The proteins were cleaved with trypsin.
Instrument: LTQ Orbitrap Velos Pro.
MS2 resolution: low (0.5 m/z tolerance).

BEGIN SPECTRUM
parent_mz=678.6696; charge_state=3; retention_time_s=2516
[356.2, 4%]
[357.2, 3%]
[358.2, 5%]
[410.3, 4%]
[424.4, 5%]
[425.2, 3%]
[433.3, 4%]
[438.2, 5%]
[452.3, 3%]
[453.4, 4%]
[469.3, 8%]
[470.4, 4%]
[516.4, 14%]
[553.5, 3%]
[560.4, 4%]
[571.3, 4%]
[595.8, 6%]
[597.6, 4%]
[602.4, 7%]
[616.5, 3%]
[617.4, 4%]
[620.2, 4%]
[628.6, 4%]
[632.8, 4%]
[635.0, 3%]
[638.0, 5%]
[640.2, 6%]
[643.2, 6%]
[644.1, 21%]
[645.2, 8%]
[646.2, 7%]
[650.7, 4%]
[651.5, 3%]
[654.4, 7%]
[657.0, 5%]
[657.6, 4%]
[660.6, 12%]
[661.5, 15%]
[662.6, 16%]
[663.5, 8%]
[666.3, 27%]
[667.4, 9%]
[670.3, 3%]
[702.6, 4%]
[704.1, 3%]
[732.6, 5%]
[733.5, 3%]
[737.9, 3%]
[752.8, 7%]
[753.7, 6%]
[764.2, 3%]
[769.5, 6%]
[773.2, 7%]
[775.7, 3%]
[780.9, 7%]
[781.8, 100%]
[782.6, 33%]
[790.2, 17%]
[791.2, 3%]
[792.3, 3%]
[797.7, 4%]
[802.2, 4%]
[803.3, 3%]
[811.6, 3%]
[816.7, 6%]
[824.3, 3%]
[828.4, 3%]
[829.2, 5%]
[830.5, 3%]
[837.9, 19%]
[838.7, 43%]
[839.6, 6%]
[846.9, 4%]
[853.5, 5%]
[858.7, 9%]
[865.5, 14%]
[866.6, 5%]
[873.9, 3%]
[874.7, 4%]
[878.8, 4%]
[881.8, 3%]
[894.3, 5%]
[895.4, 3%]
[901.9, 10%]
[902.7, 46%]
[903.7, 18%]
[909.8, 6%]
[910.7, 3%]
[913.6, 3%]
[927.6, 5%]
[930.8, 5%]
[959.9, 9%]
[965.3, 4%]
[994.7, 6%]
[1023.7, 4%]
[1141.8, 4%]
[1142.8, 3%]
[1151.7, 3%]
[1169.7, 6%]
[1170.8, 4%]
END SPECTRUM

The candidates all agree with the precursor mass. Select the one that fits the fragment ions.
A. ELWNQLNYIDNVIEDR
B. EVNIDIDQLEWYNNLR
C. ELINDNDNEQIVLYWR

B
Matched b and y fragment ions: 1 for A, 11 for B and 6 for C.

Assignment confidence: 0.99
Explained peaks: 666.3 = b6-H2O, 837.9 = y13-NH3²⁺ or y13-H2O²⁺, 790.2 = y12²⁺, 661.5 = y5-H2O, 865.5 = y6, 516.4 = y4, 667.4 = b6-H2O M+1, 1169.7 = b10, 927.6 = b8, 866.6 = y6 M+1, 1170.8 = b10 M+1, 571.3 = b5